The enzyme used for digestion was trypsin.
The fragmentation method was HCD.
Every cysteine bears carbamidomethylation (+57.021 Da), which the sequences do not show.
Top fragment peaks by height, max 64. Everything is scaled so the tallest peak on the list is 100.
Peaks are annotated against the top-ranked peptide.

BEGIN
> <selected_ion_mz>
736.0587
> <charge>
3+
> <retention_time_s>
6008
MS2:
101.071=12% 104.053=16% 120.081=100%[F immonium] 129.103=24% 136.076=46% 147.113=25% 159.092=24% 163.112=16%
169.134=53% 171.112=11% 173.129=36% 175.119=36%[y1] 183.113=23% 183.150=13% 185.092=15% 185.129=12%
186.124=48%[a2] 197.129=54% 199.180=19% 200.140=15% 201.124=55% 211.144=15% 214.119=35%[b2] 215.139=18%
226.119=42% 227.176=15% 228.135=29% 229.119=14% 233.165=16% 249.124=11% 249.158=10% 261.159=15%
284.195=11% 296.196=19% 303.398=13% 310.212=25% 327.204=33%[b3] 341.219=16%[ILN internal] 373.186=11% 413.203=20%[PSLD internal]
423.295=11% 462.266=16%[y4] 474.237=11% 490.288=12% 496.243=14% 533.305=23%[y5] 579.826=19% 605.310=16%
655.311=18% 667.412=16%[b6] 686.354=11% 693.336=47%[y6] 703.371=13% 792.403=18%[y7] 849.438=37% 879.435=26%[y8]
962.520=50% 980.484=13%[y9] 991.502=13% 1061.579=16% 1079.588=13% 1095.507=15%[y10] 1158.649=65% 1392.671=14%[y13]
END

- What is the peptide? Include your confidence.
  #1 NVILNIFPSLDTSVCATSVR	99%

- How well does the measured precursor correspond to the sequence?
  The calculated m/z equals 736.0561; accordingly, the error equals +3.6 ppm.

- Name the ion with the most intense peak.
  m/z 120.081 is due to F immonium, that is, the immonium ion of phenylalanine.

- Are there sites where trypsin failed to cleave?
  None.